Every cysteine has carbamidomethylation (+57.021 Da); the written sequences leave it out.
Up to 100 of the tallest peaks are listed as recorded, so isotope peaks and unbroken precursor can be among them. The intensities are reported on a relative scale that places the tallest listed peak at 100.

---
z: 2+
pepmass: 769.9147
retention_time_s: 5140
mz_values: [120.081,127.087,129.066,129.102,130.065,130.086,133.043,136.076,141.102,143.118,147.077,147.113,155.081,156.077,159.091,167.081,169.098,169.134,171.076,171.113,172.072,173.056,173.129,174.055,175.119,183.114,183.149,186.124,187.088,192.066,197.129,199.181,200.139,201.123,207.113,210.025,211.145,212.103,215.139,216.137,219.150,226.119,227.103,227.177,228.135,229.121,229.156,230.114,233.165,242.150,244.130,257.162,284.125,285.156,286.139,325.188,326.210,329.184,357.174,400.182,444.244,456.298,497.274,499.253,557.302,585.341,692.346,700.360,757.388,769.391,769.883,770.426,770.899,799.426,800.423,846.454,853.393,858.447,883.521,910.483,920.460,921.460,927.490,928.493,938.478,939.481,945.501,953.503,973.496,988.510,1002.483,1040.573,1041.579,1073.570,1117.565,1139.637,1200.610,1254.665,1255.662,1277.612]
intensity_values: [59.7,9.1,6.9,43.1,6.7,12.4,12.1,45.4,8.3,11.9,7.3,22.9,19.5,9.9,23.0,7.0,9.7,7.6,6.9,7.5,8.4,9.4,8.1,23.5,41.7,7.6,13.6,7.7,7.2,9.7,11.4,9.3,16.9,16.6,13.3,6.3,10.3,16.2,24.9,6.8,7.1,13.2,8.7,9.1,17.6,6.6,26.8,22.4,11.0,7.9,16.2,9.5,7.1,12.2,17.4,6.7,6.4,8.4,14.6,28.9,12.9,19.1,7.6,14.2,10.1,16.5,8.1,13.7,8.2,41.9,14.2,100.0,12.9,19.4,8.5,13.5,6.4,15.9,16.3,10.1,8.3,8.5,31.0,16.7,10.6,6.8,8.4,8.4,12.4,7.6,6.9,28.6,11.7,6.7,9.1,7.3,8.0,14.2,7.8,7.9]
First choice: [Carbamyl]-AGIDVIQVDEPALR (fairly confident)
Modifications: carbamylation on the N-terminus; Matched intensity: 22%; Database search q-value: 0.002; Observed mass: 1537.815 Da
Fragment matches: b2 (172.072), y1 (175.119), a3 (257.162), b3 (285.156), GID internal (286.139), b4 (400.182), y4 (456.298), b5 (499.253), y5 (585.341), y6 (700.360), y7 (799.426), y7 M+1 (800.423), y8 (927.490), y8 M+1 (928.493), y9 (1040.573), y9 M+1 (1041.579), y10 (1139.637), y11 (1254.665), y11 M+1 (1255.662)

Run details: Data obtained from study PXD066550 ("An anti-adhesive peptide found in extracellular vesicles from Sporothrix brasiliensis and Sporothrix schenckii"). This one is from Sporothrix sp. Proteolysis: trypsin. Mass spectrometer Orbitrap Exploris 480, fragmentation HCD.